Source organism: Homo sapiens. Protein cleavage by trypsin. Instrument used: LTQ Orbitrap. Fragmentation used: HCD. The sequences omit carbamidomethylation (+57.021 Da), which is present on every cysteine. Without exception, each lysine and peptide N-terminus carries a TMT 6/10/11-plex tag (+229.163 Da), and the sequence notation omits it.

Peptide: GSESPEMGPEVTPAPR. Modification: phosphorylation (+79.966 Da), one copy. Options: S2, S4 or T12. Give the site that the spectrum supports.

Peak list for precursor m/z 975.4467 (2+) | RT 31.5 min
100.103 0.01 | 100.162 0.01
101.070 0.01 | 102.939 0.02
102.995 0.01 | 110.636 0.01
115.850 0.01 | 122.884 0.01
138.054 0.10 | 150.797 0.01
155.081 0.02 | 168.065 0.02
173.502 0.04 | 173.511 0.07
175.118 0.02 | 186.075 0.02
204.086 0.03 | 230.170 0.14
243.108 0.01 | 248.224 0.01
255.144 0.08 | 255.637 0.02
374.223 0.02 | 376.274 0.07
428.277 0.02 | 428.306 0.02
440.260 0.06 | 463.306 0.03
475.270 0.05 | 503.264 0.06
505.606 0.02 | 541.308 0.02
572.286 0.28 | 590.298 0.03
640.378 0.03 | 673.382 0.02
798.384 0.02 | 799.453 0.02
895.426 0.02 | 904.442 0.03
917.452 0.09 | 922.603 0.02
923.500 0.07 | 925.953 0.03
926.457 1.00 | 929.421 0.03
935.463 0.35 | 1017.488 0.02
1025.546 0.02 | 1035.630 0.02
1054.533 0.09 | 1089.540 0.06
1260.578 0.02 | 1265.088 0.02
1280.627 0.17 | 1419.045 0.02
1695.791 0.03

The modification is assigned to S4: GSES[Phospho]PEMGPEVTPAPR. When tested against b2 at 374.223 and b3 at 503.264, the placement at S4 holds and the placement at S2 does not. y9 at 923.500, y10 at 1054.533 and y12 at 1280.627 will fit S4 but will not fit T12.

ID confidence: 99%
Fragment ions: 926.46 -> prec-H3PO4++ | 572.29 -> b4-H3PO4 | 1280.63 -> y12 | 230.17 -> cleaved tag | 1054.53 -> y10 | 255.14 -> y2-NH3 | 923.50 -> y9 | 440.26 -> y4 | 503.26 -> b3 | 475.27 -> a3 | 929.42 -> b7-H3PO4 | 640.38 -> y6 | 798.38 -> b6-H3PO4 | 541.31 -> y5 | 374.22 -> b2 | 155.08 -> int(GP) | 175.12 -> y1